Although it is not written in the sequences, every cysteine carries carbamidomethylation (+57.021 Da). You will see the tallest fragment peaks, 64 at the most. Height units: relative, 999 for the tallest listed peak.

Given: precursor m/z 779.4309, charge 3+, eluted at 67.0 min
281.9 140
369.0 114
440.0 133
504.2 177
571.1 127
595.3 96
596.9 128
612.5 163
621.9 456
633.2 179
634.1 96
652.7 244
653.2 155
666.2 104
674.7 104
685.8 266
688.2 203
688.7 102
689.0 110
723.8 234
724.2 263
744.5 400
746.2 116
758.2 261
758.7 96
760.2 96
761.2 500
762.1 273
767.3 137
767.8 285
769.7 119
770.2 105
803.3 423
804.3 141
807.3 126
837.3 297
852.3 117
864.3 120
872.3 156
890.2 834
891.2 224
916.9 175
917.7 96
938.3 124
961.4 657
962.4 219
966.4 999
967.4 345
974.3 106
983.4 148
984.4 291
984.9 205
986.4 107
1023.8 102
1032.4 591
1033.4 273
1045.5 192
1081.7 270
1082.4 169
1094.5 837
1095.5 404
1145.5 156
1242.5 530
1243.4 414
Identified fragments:
504.2 → y4
595.3 → b5
621.9 → y12^2
633.2 → y5
634.1 → y5 iso1
652.7 → b11^2
685.8 → y13^2
688.2 → b12^2
723.8 → b13^2
724.2 → b6
746.2 → y6
767.8 → b14^2
803.3 → y7
804.3 → y7 iso1
807.3 → y15^2
837.3 → b7
852.3 → b16^2
872.3 → y8-H2O
890.2 → y8
891.2 → y8 iso1
916.9 → b17^2
961.4 → y9
962.4 → y9 iso1
966.4 → b8
967.4 → b8 iso1
984.4 → y18^2
1032.4 → y10
1033.4 → y10 iso1
1081.7 → b20^2
1094.5 → b9
1095.5 → b9 iso1
1145.5 → y11
1242.5 → y12
1243.4 → y12 iso1
Suggested sequence: LVRPEELEKPLAASGLEITDR - 99%
PTMs: none | Elemental formula: C102H174N28O34 | Error: -1.6 ppm | Matched intensity: 70% | Bond coverage: 15 of 20 | Protein: Ubiquinone biosynthesis O-methyltransferase (ubiG, A0AAE2MQV4) | Location: 198-218 | Precursor neutral mass: 2335.271 Da | Order not fixed by the main ion series: L1-R3, P4-E5, I18-D20

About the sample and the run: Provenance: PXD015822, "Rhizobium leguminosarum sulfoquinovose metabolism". Derived from Rhizobium cf. leguminosarum. The sample: material: whole cell lysate; treatment: sulfoquinovose. Protein cleavage by trypsin. Fragmentation by CID; spectra measured on LTQ Orbitrap Elite. Low-resolution MS/MS; allow 0.5 m/z on fragment masses.